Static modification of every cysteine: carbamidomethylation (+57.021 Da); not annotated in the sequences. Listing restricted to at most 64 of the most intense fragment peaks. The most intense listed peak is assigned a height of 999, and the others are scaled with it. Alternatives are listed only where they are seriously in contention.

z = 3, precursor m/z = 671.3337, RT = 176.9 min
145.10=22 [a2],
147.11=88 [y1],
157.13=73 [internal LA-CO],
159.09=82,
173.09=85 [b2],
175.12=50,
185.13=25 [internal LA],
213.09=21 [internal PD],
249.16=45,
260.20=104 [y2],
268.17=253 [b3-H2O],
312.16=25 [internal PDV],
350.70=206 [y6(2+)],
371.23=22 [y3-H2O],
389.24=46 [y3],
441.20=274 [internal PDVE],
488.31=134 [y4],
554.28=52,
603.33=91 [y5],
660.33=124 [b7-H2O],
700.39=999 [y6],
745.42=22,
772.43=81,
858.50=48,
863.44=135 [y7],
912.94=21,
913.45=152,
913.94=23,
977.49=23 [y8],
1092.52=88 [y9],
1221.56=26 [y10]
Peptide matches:
1. ATLAGTYLEDNYPDVEIK (secure)
Modified residues: none
Mass error: +0.3 ppm
Bond coverage: 11 of 17
Protein match: L-arginine ABC transporter-periplasmic binding subunit (artJ, Q88R52)
Location: 140-157
Taxon: Pseudomonas putida
Measured neutral mass: 2010.979 Da

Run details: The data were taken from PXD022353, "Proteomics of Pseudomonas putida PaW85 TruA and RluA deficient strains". Source organism: Pseudomonas putida KT2440. Sample conditions: strain: PaW85 (KT2440 isogenic); material: whole cells; genotype: truA deletion; medium: M9 glucose + casamino acids; time: mid-log phase. Digestion protease: trypsin. MS used: LTQ Orbitrap XL.